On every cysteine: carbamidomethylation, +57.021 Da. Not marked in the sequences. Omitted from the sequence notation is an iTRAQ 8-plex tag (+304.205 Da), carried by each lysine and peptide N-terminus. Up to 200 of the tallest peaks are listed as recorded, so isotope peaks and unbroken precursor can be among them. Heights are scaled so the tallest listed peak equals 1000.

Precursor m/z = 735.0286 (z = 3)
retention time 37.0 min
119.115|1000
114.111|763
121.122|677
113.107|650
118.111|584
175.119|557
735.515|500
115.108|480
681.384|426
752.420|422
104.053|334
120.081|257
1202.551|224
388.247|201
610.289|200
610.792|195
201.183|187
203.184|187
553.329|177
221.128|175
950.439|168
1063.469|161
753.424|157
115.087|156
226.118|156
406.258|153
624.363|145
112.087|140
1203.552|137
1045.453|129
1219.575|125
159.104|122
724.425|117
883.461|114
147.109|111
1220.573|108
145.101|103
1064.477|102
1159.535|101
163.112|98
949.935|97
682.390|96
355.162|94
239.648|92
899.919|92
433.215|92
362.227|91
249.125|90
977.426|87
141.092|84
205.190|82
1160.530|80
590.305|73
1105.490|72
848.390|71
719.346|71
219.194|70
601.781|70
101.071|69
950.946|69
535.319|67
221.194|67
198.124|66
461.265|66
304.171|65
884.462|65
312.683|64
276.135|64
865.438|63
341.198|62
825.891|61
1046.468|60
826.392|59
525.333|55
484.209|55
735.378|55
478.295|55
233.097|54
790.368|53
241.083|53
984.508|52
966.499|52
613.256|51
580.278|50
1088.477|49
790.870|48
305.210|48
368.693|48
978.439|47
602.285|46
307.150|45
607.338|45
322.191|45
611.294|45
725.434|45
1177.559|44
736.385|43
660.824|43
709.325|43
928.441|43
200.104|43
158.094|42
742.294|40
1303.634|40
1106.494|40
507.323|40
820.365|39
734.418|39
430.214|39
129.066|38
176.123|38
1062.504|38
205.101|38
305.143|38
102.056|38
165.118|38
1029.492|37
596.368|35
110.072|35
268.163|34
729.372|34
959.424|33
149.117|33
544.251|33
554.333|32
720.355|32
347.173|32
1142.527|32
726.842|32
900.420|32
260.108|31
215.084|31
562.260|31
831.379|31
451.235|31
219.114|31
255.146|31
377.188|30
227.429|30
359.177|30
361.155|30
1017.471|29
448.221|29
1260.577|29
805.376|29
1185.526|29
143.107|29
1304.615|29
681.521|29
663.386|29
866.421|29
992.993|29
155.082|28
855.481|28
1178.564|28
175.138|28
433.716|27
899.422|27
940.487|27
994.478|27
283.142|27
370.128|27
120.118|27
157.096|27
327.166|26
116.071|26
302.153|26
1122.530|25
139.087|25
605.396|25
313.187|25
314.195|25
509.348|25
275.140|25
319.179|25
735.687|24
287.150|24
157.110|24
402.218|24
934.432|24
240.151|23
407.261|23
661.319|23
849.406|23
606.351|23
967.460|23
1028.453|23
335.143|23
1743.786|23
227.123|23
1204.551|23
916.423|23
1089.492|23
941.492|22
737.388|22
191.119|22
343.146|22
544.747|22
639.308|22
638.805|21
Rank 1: TFAGAMTPQEEEEFRR
How sure: 99%
Modifications: only the fixed ones
Chemical formula: C88[13C]7H147N26[15N]O31S
Calculated mass: 2202.0682 Da
Error: -1.9 ppm
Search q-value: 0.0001
Observed mass: 2202.064 Da
Peak annotations: 119.12 (reporter); 114.11 (reporter); 121.12 (reporter); 113.11 (reporter); 118.11 (reporter); 175.12 (y1); 115.11 (reporter); 681.38 (b4); 752.42 (b5); 104.05 (immonium M); 1202.55 (y9-NH3); 610.29 (y9^2); 610.79 (y9^2 isotope); 553.33 (b2); 753.42 (b5 isotope); 226.12 (internal PQ); 406.26 (b1); 624.36 (b3); 112.09 (immonium R-NH3); 1203.55 (y9-NH3 isotope); 1219.58 (y9); 724.43 (a5); 883.46 (b6); 1220.57 (y9 isotope); 682.39 (b4 isotope); 355.16 (internal PQE); 239.65 (y3^2); 433.22 (y6^2); 977.43 (y7-NH3); 590.31 (y4-NH3); 1105.49 (y8-NH3); 848.39 (y6-NH3); 719.35 (y5-NH3); 601.78 (y9-NH3^2); 101.07 (immonium Q); 535.32 (b2-H2O); 198.12 (internal PQ-CO); 461.27 (y3-NH3); 304.17 (y4^2); 884.46 (b6 isotope); 276.14 (internal FAG); 865.44 (b6-H2O); 825.89 (y14^2); 826.39 (y14^2 isotope); 525.33 (a2); 478.30 (y3); 233.10 (internal MT); 790.37 (y13^2); 984.51 (b7); 966.50 (b7-H2O); 790.87 (y13^2 isotope); 368.69 (y5^2); 602.29 (y9-NH3^2 isotope); 607.34 (y4); 611.29 (y9^2 2nd isotope); 725.43 (a5 isotope); 660.82 (y10^2); 200.10 (internal AGA); 158.09 (y1-NH3); 742.29 (internal PQEEEE); 1106.49 (y8-NH3 isotope); 129.07 (internal AG); 176.12 (y1 isotope); 205.10 (internal MT-CO); 102.06 (immonium E); 596.37 (a3); 554.33 (b2 isotope); 720.36 (y5-NH3 isotope); 347.17 (internal FAGA); 260.11 (internal GAM); 215.08 (internal MT-H2O); 562.26 (internal EEFR); 219.11 (internal FA); 361.16 (internal GAMT); 663.39 (b4-H2O); 433.72 (y6^2 isotope); 899.42 (y15^2); 994.48 (y7); 120.12 (reporter); 327.17 (internal TPQ); 1122.53 (y8); 314.20 (y2-NH3); 157.11 (y1-H2O); 240.15 (y3^2 isotope); 407.26 (b1 isotope); 606.35 (b3-H2O); 227.12 (internal PQ isotope); 1204.55 (y9-NH3 2nd isotope); 191.12 (internal FA-CO)

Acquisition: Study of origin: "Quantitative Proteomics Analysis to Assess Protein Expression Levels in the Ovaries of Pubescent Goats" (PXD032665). The sample was sourced from Capra hircus. Recorded for this sample: strain: Anhui white goat; material: ovary; itraq mix: prepubertal and pubertal ovaries. Peptides were produced with trypsin as the protease. Mass spectrometer: Q Exactive HF.